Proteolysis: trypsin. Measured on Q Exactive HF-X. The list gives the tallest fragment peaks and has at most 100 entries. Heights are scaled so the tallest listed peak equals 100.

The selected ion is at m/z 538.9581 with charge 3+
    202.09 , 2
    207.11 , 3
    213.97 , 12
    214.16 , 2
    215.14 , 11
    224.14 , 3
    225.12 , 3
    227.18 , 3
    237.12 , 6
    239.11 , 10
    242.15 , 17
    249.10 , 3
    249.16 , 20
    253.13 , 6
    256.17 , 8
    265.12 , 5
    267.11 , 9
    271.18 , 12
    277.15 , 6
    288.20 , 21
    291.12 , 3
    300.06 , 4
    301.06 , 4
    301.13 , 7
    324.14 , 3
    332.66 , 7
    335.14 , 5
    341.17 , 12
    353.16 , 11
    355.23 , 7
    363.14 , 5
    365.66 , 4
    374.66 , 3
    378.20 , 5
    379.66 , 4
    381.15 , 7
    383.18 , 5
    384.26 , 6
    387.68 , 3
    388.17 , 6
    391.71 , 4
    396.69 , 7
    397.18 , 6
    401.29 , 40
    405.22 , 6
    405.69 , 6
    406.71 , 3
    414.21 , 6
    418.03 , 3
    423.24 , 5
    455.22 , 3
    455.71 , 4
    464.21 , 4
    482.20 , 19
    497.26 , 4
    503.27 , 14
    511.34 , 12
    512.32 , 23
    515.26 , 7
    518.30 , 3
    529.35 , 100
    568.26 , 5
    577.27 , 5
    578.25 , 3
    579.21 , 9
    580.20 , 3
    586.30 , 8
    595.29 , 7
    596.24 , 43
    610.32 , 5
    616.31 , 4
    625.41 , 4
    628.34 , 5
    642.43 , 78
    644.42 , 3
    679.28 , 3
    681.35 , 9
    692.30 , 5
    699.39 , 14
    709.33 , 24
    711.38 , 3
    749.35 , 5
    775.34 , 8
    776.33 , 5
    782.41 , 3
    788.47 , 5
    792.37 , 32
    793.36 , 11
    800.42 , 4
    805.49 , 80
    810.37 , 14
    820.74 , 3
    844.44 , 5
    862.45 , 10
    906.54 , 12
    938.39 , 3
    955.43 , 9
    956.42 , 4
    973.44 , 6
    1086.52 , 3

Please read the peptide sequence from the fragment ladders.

A neutral mass of 1613.852 Da follows from the precursor at m/z 538.9581 with charge 3+.

Start at 19.018 (water plus a proton) and follow the y series from the C-terminus:
y2 288.20: +269.18 = possibly L/I + R (order not shown)
y3 401.29: +113.09 = L/I
y4 529.35: +128.06 = Q
y5 642.43: +113.08 = L/I
y6 805.49: +163.06 = Y
y7 906.54: +101.05 = T
The gap from the last y ion to the whole peptide (MH+) is 708.32, which corresponds to a stretch of undetermined residues

b ladder, read from the N-terminal end, beginning with a proton (1.007):
b? 353.16: +352.15 = a stretch of undetermined residues
b? 482.20: +129.04 = E
b? 596.24: +114.04 = N
b? 709.33: +113.09 = L/I
b? 810.37: +101.04 = T
b? 973.44: +163.07 = Y
b? 1086.52: +113.08 = L/I

That gives <352.15>ENLTYLQL<269.18>; these steps do not settle the rest. L stands for leucine or isoleucine, which have the same mass.

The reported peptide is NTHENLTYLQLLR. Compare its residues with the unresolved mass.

The gap of 352.15 is NTH, calculated 352.150.
The gap of 269.18 is LR, calculated 269.185.
The peptide's calculated mass is 1613.853 Da.

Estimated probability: 0.99
Labelled peaks: 529.35 = y4; 805.49 = y6; 642.43 = y5; 596.24 = b5; 401.29 = y3; 792.37 = b7-H2O; 709.33 = b6; 512.32 = y4-NH3; 288.20 = y2; 482.20 = b4; 242.15 = LQ internal; 810.37 = b7; 271.18 = y2-NH3; 906.54 = y7; 353.16 = b3; 215.14 = LT internal; 793.36 = b7-NH3; 579.21 = b5-NH3; 955.43 = b8-H2O; 267.11 = HE internal; 396.69 = b7-H2O²⁺; 381.15 = HEN internal; 973.44 = b8; 405.69 = b7²⁺; 384.26 = y3-NH3; 397.18 = b7-NH3²⁺; 335.14 = b3-H2O; 692.30 = b6-NH3; 788.47 = y6-NH3; 378.20 = LTY internal; 265.12 = TY internal; 363.14 = HEN-H2O internal; 956.42 = b8-NH3; 625.41 = y5-NH3; 518.30 = YLQL internal; 249.10 = HE-H2O internal; 1086.52 = b9